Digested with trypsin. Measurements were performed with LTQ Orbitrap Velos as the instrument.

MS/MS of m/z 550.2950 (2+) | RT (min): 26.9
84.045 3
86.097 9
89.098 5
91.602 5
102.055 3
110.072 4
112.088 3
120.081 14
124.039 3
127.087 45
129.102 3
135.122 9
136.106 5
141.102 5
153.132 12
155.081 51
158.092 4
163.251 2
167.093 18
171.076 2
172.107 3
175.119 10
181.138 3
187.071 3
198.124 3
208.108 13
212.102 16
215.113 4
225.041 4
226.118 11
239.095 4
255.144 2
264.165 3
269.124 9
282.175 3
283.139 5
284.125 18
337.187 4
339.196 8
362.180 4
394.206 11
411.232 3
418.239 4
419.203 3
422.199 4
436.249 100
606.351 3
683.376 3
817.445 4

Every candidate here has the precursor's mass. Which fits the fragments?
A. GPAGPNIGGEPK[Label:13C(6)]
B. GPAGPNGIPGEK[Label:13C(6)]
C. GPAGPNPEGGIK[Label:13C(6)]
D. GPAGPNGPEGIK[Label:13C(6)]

B fits best. b and y ion matches: 7 for A, 9 for B, 6 for C and 6 for D.

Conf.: confident
Matched peaks: 153.13 -> y1 | 282.18 -> y2 | 339.20 -> y3 | 436.25 -> y4 | 606.35 -> y6 | 817.45 -> y8 | 155.08 -> b2 | 226.12 -> b3 | 283.14 -> b4 | 135.12 -> y1-H2O | 136.11 -> y1-NH3 | 264.17 -> y2-H2O | 418.24 -> y4-H2O | 208.11 -> b3-H2O | 362.18 -> b5-H2O | 127.09 -> a2 | 198.12 -> a3 | 255.14 -> a4 | 187.07 -> internal-GE | 212.10 -> internal-PN | 269.12 -> internal-GPN | 284.13 -> internal-PGE | 84.05 -> imm. E-H2O | 86.10 -> imm. L/I | 102.06 -> imm. E